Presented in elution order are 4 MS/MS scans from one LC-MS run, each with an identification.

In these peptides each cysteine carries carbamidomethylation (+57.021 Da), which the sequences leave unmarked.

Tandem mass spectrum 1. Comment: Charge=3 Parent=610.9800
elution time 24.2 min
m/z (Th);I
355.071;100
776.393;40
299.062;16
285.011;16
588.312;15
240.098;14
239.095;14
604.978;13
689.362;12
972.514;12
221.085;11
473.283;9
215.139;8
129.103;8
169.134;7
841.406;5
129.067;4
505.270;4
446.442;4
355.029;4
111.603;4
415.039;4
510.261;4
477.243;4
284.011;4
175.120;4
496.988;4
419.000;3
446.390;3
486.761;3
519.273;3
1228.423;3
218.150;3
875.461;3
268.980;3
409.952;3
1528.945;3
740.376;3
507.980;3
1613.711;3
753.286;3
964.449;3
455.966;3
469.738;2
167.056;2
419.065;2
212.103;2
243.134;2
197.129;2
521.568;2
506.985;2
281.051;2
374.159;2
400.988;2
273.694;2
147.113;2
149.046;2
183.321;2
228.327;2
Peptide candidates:
  EQDTKKEPVSTN[+0.9840]AVQR - 90%
Protein match: Pseudouridylate synthase RPUSD4, mitochondrial (RPUSD4, Q96CM3)
Taxon: Homo sapiens
Residues the ladder does not order: E1-E7, A13-Q15
Peaks accounted for: 175.12: y1, 473.28: y4, 588.31: y5, 689.36: y6, 776.39: y7, 875.46: y8, 972.51: y9, 486.76: y9 2+, 240.10: b2-H2O, 841.41: b7-H2O, 469.74: b8-H2O 2+, 519.27: b9-H2O 2+, 604.98: prec-H2O 3+

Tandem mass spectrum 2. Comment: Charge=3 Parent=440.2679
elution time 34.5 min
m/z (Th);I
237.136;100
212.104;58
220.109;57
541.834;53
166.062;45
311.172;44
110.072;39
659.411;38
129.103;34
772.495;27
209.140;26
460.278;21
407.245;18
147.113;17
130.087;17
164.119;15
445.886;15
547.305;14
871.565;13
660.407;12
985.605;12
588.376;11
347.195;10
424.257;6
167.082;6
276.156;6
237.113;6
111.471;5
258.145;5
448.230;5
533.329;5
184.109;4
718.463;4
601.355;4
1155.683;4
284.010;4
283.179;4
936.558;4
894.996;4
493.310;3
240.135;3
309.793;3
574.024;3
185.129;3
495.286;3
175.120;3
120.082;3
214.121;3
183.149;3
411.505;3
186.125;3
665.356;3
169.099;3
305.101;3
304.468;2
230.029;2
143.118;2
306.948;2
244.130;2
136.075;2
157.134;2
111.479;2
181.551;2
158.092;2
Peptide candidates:
  VHPNVLAKALTR - 90%
Protein match: Pseudouridylate synthase RPUSD4, mitochondrial (RPUSD4, Q96CM3)
Taxon: Homo sapiens
Residues the ladder does not order: A9-T11
Peaks accounted for: 175.12: y1, 460.28: y4, 588.38: y5, 659.41: y6, 772.50: y7, 871.57: y8, 985.61: y9, 493.31: y9 2+, 541.83: y10 2+, 407.25: y11 3+, 237.14: b2, 448.23: b4, 547.31: b5, 158.09: y1-NH3, 186.13: y3-H2O 2+, 533.33: y10-NH3 2+, 601.36: y11-H2O 2+, 209.14: a2, 184.11: internal PN-CO, 185.13: internal LA, 212.10: internal PN, 495.29: internal PNVLA, 110.07: Imm-H

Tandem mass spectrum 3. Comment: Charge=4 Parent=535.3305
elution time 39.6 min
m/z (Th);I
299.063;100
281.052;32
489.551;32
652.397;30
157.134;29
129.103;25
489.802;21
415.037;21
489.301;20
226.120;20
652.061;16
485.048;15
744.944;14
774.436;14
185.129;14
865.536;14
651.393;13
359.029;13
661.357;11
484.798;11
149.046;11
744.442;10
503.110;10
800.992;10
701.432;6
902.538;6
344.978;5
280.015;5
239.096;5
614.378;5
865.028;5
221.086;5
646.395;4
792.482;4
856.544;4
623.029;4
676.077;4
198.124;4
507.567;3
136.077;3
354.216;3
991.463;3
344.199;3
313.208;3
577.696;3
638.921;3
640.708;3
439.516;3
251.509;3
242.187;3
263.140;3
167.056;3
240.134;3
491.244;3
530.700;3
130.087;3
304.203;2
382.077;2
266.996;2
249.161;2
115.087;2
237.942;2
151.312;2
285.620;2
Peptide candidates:
  LAPQKLSVGTLKKLGLEQSK - 90%
Protein match: Pseudouridylate synthase RPUSD4, mitochondrial (RPUSD4, Q96CM3)
Taxon: Homo sapiens
Residues the ladder does not order: L1-A2, P3-Q4, S7-V8, G9-K12, G15-L16, E17-K20
Peaks accounted for: 491.24: y4, 661.36: y6, 774.44: y7, 902.54: y8, 651.39: y12 2+, 744.44: y14 2+, 800.99: y15 2+, 865.03: y16 2+, 652.06: y18 3+, 185.13: b2, 129.10: y1-H2O, 130.09: y1-NH3, 344.20: y3-H2O, 614.38: y11-NH3 2+, 792.48: y15-NH3 2+, 489.30: b10-H2O 2+, 157.13: a2, 354.22: internal PQK, 489.80: b10-H2O 2+ M+1, 652.40: y18 3+ M+1, 744.94: y14 2+ M+1

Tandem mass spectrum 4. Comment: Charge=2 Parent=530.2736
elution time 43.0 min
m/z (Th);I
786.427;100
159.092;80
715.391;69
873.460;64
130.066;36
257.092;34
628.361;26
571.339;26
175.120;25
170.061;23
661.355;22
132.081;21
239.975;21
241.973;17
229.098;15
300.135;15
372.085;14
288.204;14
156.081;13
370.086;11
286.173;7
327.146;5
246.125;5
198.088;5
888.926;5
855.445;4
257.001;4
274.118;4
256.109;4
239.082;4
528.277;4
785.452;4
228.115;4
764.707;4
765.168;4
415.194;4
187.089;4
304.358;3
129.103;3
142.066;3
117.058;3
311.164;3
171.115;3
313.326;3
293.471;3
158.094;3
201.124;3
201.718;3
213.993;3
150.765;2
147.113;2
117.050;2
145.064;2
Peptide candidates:
  WSASGPWIR - 99%
Protein match: Pseudouridylate synthase RPUSD4, mitochondrial (RPUSD4, Q96CM3)
Taxon: Homo sapiens
Residues the ladder does not order: P6-W7
Peaks accounted for: 175.12: y1, 288.20: y2, 571.34: y4, 286.17: y4 2+, 628.36: y5, 715.39: y6, 786.43: y7, 873.46: y8, 274.12: b2, 158.09: y1-NH3, 855.45: y8-H2O, 256.11: b2-H2O, 327.15: b3-H2O, 246.13: a2, 159.09: Imm-W

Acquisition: Material from Homo sapiens was analysed. The proteins had been digested by trypsin. Fragmentation by HCD.